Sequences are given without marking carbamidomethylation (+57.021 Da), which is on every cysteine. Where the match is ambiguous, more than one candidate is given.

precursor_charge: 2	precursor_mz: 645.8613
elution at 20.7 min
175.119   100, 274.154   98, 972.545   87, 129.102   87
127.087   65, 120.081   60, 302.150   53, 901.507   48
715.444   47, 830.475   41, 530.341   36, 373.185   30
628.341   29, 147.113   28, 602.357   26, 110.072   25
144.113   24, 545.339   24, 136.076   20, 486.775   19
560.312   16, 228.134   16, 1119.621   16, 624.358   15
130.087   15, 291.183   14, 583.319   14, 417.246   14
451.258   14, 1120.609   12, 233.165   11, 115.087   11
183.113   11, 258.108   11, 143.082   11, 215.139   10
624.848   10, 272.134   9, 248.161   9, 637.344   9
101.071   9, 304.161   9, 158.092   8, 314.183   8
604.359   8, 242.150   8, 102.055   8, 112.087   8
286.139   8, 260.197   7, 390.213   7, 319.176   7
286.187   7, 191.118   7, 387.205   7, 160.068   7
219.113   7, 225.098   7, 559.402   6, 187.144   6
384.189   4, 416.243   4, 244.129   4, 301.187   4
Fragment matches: y1 (175.119), y2 (304.161), y3 (417.246), y4 (545.339), y6 (715.444), y7 (830.475), y8 (901.507), y8^2 (451.258), y9 (972.545), y9^2 (486.775), y10 (1119.621), y10^2 (560.312), b2 (319.176), b3 (390.213), y1-17 (158.092), b2-17 (302.150), b3-17 (373.185), a1 (144.113), a2 (291.183), parent-17^2 (637.344), int(AA-28) (115.087), int(AA) (143.082), int(FA-28) (191.118), int(FA) (219.113), int(AAD) (258.108), int(DAV) (286.139), immonium E (102.055), immonium R-17 (112.087), immonium F (120.081)
Best match: (+43.01)-KFAADAVKLER, 0.99
Molecular formula: C57H95N17O17
Calculated monoisotopic mass: 1289.7092 Da
Precursor mass error: -0.9 ppm
Explained intensity: 53%
Bond coverage: 9 of 10
Taxon: Homo sapiens
Observed mass: 1289.708 Da
Order not fixed by the main ion series: A6-V7

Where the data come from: Biological source: Homo sapiens. The sample: material: lung tissue; clinical group: lung squamous cell carcinoma tumor; method: label-free LC-MS/MS, Q Exactive, basic reversed-phase fractionation; fraction: bRPLC fraction 01. Proteolysis: trypsin. Precursor fragmentation: HCD.